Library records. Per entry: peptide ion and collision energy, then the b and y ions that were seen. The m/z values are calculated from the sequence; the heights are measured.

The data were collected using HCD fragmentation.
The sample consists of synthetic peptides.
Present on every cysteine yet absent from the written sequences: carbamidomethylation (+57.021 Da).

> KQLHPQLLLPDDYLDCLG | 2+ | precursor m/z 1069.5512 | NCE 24
189.123 34 y2
349.154 72 y3
464.181 62 y4
507.304 246 b4
740.328 68 y6
781.422 58 b13++
837.964 165 b14++
845.499 46 b7
895.478 308 b15++
958.583 176 b8
975.493 616 b16++
1032.035 999 b17++
1067.435 417 y9
1071.667 524 b9
1180.519 121 y10
1283.747 51 b11
1398.774 55 b12

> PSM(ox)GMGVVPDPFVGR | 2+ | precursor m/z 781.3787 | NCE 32
175.119 43 y1
185.092 33 b2
232.140 57 y2
332.127 32 b3
389.149 79 b4
520.189 49 b5
575.330 999 y5
577.211 15 b6
676.279 104 b7
775.348 89 b8
787.410 412 y7
886.478 227 y8
985.547 54 y9
987.427 35 b10
1042.568 292 y10
1173.609 42 y11
1230.630 139 y12
1464.697 21 y14

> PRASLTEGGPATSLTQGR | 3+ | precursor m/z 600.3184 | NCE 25
175.119 75 y1
232.140 105 y2
360.199 149 y3
378.206 59 b7++
381.709 104 y7++
406.717 139 b8++
435.227 205 b9++
461.247 575 y4
465.754 999 y9++
483.754 224 b10++
494.265 204 y10++
519.272 442 b11++
525.314 86 b5
569.796 377 b12++
574.331 378 y5
613.312 130 b13++
626.362 84 b6
661.363 845 y6
669.854 50 b14++
720.378 50 b15++
755.405 204 b7
762.410 687 y7
812.426 179 b8
833.448 160 y8
869.448 710 b9
930.500 235 y9
987.522 66 y10
1037.537 104 b11
1044.543 52 y11

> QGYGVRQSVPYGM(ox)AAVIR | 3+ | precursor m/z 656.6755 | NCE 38
175.119 891 y1
186.087 201 b2
288.203 177 y2
349.151 72 b3
387.271 280 y3
458.309 568 y4
497.263 412 y9++
529.346 999 y5
661.342 294 b6
676.381 184 y6
733.403 861 y7
789.400 71 b7
876.432 653 b8
896.466 499 y8
920.480 52 y17++
975.501 601 b9
993.519 625 y9

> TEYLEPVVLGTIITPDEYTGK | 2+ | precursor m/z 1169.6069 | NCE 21
204.134 71 y2
305.182 100 y3
394.161 70 b3
468.245 93 y4
507.245 159 b4
597.288 39 y5
636.288 255 b5
803.440 71 y15++
809.368 951 y7
832.409 38 b7
910.415 999 y8
931.477 289 b8
1023.499 616 y9
1044.561 604 b9
1101.583 191 b10
1136.583 212 y10
1202.630 101 b11
1237.631 207 y11
1294.652 906 y12
1315.714 127 b12
1407.737 327 y13
1428.798 235 b13
1529.846 208 b14
1605.873 323 y15